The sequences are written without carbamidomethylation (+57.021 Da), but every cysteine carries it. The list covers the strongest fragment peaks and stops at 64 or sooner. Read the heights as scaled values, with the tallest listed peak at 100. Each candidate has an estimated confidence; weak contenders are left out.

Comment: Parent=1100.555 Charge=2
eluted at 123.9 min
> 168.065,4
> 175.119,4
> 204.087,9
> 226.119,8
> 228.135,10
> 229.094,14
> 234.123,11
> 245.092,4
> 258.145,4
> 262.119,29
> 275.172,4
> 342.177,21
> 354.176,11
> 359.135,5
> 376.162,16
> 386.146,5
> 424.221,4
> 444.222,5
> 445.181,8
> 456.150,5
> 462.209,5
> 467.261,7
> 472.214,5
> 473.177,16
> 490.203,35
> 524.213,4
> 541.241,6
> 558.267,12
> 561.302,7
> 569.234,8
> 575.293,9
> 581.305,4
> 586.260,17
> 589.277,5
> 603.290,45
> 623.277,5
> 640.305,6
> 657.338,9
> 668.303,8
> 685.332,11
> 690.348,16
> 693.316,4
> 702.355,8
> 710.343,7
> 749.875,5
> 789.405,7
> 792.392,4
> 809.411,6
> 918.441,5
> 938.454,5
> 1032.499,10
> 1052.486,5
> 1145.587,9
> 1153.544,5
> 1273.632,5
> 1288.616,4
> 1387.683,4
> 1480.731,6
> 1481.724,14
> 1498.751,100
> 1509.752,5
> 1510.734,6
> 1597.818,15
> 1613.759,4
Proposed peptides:
* NFNNIVPQQLNEVENTAQK, 0.99
Modifications: none
Elemental formula: C94H150N28O33
Bonds covered: 13 of 18
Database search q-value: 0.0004
Source protein: Stress-induced protein 1 (sip-1, Q20363)
Residues: 34-52
Protein's organism: Caenorhabditis elegans
Cleavage: one end was not made by the enzyme
Residues the ladder does not order: N1-F2, P7-Q8, N15-A17, Q18-K19
Assignments: 226.119 [int(PQ)] | 228.135 [int(NI)] | 229.094 [int(NN)] | 234.123 [a2] | 245.092 [b2-NH3] | 258.145 [y2-NH3] | 262.119 [b2] | 275.172 [y2] | 342.177 [int(NNI)] | 354.176 [int(PQQ)] | 359.135 [b3-NH3] | 376.162 [b3] | 462.209 [a4] | 467.261 [int(PQQL)] | 473.177 [b4-NH3] | 490.203 [b4] | 561.302 [y5] | 575.293 [a5] | 581.305 [int(PQQLN)] | 586.260 [b5-NH3] | 603.290 [b5] | 685.332 [b6-NH3] | 690.348 [y6] | 702.355 [b6] | 710.343 [int(PQQLNE)] | 749.875 [y13 2+] | 789.405 [y7] | 918.441 [y8] | 1032.499 [y9] | 1145.587 [y10] | 1273.632 [y11] | 1480.731 [y13-H2O] | 1481.724 [y13-NH3] | 1498.751 [y13] | 1597.818 [y14]

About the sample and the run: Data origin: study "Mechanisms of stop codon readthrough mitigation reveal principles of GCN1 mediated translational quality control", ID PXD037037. Species listed for the study: Caenorhabditis elegans and Homo sapiens. Digestion enzyme: trypsin. Instrument: Q Exactive HF (fragmentation by HCD).